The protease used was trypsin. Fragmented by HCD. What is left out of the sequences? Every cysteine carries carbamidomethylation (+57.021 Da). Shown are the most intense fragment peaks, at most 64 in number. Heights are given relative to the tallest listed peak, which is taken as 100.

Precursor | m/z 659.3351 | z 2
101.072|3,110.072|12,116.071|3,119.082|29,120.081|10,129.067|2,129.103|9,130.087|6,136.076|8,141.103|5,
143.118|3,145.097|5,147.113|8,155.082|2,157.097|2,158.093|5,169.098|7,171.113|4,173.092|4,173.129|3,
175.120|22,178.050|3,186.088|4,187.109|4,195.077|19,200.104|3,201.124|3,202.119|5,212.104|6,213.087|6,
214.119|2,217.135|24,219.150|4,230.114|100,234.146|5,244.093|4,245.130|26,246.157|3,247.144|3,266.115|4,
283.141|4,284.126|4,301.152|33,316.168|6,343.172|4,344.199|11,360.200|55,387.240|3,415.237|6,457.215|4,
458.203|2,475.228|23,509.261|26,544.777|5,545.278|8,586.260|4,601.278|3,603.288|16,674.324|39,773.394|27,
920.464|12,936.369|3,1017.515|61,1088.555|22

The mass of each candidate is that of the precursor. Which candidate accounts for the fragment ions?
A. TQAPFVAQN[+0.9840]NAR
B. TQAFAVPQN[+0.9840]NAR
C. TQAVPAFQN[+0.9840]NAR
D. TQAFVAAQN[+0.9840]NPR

Option A: TQAPFVAQN[+0.9840]NAR.

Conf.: 98%
Marked peaks: 101.072: imm. Q | 120.081: imm. F | 141.103: internal AP-CO | 143.118: internal VA-CO | 158.093: y1-NH3 | 169.098: internal AP | 171.113: internal VA | 175.120: y1 | 186.088: internal NA | 200.104: internal QA | 202.119: a2 | 212.104: b2-H2O | 213.087: b2-NH3 | 217.135: internal PF-CO | 219.150: internal FV-CO | 230.114: b2 | 244.093: internal QN[+0.9840] | 245.130: internal PF | 246.157: y2 | 247.144: internal FV | 283.141: b3-H2O | 284.126: b3-NH3 | 301.152: b3 | 316.168: internal APF | 343.172: y3-NH3 | 344.199: internal PFV | 360.200: y3 | 415.237: internal APFV | 457.215: y4-H2O | 458.203: y4-NH3 | 475.228: y4 | 509.261: y9(2+) | 544.777: y10(2+) | 545.278: b5 | 586.260: y5-NH3 | 603.288: y5 | 674.324: y6 | 773.394: y7 | 920.464: y8 | 1017.515: y9 | 1088.555: y10